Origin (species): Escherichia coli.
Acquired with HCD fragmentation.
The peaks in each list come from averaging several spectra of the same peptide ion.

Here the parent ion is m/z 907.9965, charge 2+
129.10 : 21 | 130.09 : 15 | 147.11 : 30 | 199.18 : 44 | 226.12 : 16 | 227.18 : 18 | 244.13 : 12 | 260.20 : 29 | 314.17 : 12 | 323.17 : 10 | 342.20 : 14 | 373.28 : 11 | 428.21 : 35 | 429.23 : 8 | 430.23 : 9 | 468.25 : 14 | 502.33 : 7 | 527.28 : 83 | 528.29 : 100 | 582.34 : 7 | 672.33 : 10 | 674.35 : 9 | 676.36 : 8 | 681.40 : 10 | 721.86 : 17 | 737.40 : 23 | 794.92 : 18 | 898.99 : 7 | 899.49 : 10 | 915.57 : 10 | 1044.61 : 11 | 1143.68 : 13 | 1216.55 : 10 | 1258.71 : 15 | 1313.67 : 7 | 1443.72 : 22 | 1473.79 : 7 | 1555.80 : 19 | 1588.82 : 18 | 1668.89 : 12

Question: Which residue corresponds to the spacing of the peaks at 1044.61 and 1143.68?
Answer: The gap comes to 99.07. The residue that fits is valine (V), residue mass 99.07.

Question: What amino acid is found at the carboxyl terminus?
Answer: K = lysine.

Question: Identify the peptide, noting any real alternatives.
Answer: LIDSQDVETRGVEILK, very high, 99%

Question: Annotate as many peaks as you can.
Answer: y(1) 147.11, y(2) 260.20, y(3) 373.28, y(4) 502.33, y(8) 915.57, y(9) 1044.61, y(10) 1143.68, y(11) 1258.71, y(13) 1473.79, y(13)^2 737.40, y(14) 1588.82, y(14)^2 794.92, b(2) 227.18, b(3) 342.20, b(6) 672.33, b(12) 1313.67, b(13)^2 721.86, b(14) 1555.80, b(15) 1668.89, y(1)-18 129.10, y(1)-17 130.09, a(2) 199.18, prec-18^2 898.99, prec-17^2 899.49

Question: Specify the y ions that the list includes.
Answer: y1, y2, y3, y4, y8, y9, y10, y11, y13 and y14.